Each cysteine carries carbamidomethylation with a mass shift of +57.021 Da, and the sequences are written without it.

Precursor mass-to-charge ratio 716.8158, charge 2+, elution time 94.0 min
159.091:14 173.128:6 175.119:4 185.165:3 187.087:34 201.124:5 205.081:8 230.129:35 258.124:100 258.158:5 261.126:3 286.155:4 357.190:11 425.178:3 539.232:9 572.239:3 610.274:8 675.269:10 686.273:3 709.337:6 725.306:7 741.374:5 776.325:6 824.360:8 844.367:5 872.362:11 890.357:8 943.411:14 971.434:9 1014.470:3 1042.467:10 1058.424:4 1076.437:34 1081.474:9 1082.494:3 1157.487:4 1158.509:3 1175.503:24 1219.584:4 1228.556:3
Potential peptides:
1) AWVWNTHADFAD (prob. 0.99)
PTMs: none
Calculated monoisotopic mass: 1431.6208 Da
Share of listed intensity explained: 65%
Bond coverage: 7 of 11
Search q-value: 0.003
Termini: one end was not made by the enzyme
Residues whose order the peaks leave open: A1-W2, H7-D9, A11-D12
Matched peaks:
159.091 14 immonium W
173.128 6 ?
175.119 4 ?
185.165 3 ?
187.087 34 ?
201.124 5 ?
205.081 8 y2
230.129 35 a2
258.124 100 b2
258.158 5 internal WV-CO
261.126 3 ?
286.155 4 internal WV
357.190 11 b3
425.178 3 internal THAD
539.232 9 internal WNTH
572.239 3 ?
610.274 8 ?
675.269 10 y6
686.273 3 ?
709.337 6 ?
725.306 7 ?
741.374 5 ?
776.325 6 y7
824.360 8 ?
844.367 5 ?
872.362 11 ?
890.357 8 y8
943.411 14 ?
971.434 9 ?
1014.470 3 ?
1042.467 10 ?
1058.424 4 y9-H2O
1076.437 34 y9
1081.474 9 b9
1082.494 3 ?
1157.487 4 y10-H2O
1158.509 3 ?
1175.503 24 y10
1219.584 4 ?
1228.556 3 b10

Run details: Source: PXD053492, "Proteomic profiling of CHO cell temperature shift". Sample from Cricetulus griseus. The sample: strain: CHO-K1 (monoclonal antibody producing); material: cells; medium: SFM-II; treatment: 37 °C (no shift). The peptides result from digestion with trypsin. Instrument used: Orbitrap Eclipse. Fragmentation used: HCD.